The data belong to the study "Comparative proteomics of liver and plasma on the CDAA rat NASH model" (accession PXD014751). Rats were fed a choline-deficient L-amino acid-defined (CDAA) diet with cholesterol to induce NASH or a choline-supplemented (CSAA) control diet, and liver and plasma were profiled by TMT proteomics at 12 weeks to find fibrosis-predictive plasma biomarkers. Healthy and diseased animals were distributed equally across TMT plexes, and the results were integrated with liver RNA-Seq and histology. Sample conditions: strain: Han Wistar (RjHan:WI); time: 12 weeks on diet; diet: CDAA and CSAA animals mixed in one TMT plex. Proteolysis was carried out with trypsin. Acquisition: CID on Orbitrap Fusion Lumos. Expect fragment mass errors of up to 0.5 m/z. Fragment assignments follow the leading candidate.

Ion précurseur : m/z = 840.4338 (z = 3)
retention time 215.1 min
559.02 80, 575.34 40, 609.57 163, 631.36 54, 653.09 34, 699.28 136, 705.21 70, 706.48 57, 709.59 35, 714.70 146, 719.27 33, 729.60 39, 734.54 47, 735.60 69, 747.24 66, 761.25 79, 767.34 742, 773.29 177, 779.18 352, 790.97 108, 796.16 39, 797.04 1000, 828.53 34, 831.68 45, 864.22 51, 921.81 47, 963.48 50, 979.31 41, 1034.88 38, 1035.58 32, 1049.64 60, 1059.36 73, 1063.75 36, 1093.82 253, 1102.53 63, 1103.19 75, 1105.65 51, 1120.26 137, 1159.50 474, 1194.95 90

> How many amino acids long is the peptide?
Residue count: 19.

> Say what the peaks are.
559.02 [b(6)²⁺] | 609.57 [b(7)²⁺] | 714.70 [b(9)²⁺] | 779.18 [b(10)²⁺] | 864.22 [b(12)²⁺] | 963.48 [y(9)] | 1093.82 [b(16)-H2O²⁺] | 1102.53 [b(16)²⁺] | 1159.50 [b(17)²⁺] | 1194.95 [b(18)²⁺]

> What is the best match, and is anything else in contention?
(+229.16)-LEDK(+229.16)GDTPLELGDDC(+57.02)SLAL (confidence 99%)

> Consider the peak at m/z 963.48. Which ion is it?
m/z 963.48 is identified as y(9), representing the last 9 residues (LGDDCSLAL), charge 1+.

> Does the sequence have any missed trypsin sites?
Missed after K4; count 1.

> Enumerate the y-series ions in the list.
y9.

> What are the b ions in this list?
b6, b7, b9, b10, b12, b16, b17 and b18.